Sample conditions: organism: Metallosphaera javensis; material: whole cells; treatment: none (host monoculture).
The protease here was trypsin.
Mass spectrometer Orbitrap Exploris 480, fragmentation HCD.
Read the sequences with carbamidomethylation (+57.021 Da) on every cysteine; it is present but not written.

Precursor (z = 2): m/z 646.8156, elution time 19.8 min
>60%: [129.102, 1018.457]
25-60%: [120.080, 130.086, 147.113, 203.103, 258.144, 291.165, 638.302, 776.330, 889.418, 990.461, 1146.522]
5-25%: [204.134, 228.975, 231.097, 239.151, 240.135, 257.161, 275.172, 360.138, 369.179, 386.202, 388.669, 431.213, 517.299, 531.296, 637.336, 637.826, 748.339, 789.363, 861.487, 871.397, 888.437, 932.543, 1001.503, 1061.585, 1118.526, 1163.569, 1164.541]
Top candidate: FNDRNELEQK
Probability: 0.80
Measured neutral mass: 1291.617 Da
Peak labels: 120.080: imm. F, 129.102: y1-H2O, 130.086: y1-NH3, 147.113: y1, 257.161: y2-H2O, 258.144: y2-NH3, 275.172: y2, 386.202: y3-H2O, 388.669: b6++, 517.299: y4, 638.302: precursor-NH3++, 748.339: a6, 776.330: b6, 871.397: b7-H2O, 889.418: b7, 990.461: a8, 1018.457: b8, 1118.526: a9, 1146.522: b9